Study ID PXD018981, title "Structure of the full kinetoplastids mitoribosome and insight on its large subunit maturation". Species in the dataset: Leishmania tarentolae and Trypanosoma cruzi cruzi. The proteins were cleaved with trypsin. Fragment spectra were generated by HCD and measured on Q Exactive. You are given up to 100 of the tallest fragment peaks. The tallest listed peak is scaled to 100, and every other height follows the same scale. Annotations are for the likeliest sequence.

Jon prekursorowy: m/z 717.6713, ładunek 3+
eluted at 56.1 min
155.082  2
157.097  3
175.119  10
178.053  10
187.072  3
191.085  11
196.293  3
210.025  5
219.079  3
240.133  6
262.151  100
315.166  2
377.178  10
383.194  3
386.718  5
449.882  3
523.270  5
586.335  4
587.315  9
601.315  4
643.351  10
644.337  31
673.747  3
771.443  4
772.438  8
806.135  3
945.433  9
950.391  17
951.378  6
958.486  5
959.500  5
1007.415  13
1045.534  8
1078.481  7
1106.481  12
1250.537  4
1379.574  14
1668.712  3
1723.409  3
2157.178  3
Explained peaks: 262.15 -> y2, 644.34 -> y6, 950.39 -> b8, 1379.57 -> b13, 1007.42 -> b9, 1106.48 -> b10, 191.09 -> a2, 377.18 -> y3, 175.12 -> y1, 587.32 -> y5, 945.43 -> b18^2+, 772.44 -> y7, 1045.53 -> y10, 1078.48 -> a10, 523.27 -> y10^2+, 386.72 -> y7^2+, 958.49 -> y9, 1250.54 -> b12, 601.32 -> y12^2+, 187.07 -> int. GE, 157.10 -> int. GV, 219.08 -> b2, 383.19 -> int. GPLN[Deamidated], 315.17 -> int. GEK, 155.08 -> int. GP
Sequences that fit:
#1 SMEERTTDGVSGEKGPLN[Deamidated]SR (confidence 99%)
PTMs: deamidation on N18
Chemical formula: C85H143N27O36S
Calculated monoisotopic mass: 2149.9910 Da
Intensity explained: 80%
Backbone bonds with an ion: 12 of 19
Protein match: Uncharacterized protein (LtaPh_3120300, A0A640KQ07)
Protein positions: 275-294
Taxon: Leishmania tarentolae
Measured neutral mass: 2149.992 Da
Order taken from the database: S1-M2, E3-D8, P16-L17